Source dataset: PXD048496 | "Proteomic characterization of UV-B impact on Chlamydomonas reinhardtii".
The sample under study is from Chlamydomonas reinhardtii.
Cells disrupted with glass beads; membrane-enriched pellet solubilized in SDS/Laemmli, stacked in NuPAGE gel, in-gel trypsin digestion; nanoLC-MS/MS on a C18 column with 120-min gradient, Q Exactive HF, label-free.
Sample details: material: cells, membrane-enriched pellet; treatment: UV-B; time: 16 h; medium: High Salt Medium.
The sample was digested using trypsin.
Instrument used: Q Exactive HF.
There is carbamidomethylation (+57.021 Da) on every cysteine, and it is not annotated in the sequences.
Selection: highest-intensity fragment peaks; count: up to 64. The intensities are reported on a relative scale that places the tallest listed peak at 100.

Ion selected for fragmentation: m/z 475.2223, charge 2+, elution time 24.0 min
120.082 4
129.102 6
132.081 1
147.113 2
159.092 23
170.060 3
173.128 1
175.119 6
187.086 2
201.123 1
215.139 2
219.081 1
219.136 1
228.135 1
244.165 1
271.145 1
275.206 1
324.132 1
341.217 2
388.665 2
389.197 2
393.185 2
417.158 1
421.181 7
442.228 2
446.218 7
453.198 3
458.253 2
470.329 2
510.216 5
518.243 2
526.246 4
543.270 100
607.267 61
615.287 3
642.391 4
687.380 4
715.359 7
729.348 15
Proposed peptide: GVWPGMM[Oxidation]R
Reliability: 50%
Also possible: GVWPGM[Oxidation]MR, 45%
Source protein: Acetyl-coenzyme A synthetase (CHLRE_07g353450v5, A8JFR9)
Protein positions: 488-495
Measured neutral mass: 948.430 Da
Annotated peaks for the leading candidate: 175.119 -> y1+, 453.198 -> y3+, 510.216 -> y4+, 607.267 -> y5+, 389.197 -> y3-CH4SO+, 446.218 -> y4-CH4SO+, 543.270 -> y5-CH4SO+, 729.348 -> y6-CH4SO+, 388.665 -> y6-NH3++, 129.102 -> a2+, 159.092 -> immonium W